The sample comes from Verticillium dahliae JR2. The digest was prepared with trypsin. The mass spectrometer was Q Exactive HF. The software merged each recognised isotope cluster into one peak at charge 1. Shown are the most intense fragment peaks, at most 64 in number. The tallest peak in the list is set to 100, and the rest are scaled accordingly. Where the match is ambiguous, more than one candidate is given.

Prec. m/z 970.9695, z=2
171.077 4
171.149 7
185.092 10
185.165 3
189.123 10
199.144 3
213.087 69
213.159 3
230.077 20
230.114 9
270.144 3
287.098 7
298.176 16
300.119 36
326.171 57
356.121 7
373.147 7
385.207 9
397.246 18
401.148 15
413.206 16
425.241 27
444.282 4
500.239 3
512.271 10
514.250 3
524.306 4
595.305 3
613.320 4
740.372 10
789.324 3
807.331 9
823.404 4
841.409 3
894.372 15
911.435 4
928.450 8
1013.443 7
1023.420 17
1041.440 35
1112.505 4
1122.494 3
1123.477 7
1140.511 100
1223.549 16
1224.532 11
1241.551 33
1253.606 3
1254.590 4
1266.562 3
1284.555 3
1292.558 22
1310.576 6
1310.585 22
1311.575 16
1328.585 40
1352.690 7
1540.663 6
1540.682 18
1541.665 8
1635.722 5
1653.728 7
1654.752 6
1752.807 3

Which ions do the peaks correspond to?
1140.511 b11
213.087 internal PD
326.171 internal PDL
1328.585 b13
300.119 internal SPD
1041.440 b10
1241.551 b12
425.241 internal PDLV
230.077 b2
1023.420 b10-18
1223.549 b12-18
413.206 internal SPDL
1311.575 b13-17
894.372 b9
1224.532 b12-17
185.092 internal SP
189.123 y2
385.207 internal VTSP
807.331 b8
1541.665 b15 isotope
287.098 b3
1013.443 a10
1123.477 b11-17
171.149 internal VV-28
1653.728 b16
1310.576 b13-18
1540.663 b15
1635.722 b16-18
524.306 internal PDLVV
1112.505 a11
1752.807 b17
1122.494 b11-18
789.324 b8-18
185.165 internal LV-28
199.144 internal VV
213.159 internal LV
270.144 internal PAT

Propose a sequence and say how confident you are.
1. NDGNPATHSFVTSPDLVVA | 99%

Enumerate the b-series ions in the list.
b2, b3, b8, b9, b10, b11, b12, b13, b15, b16 and b17.

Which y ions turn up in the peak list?
y2.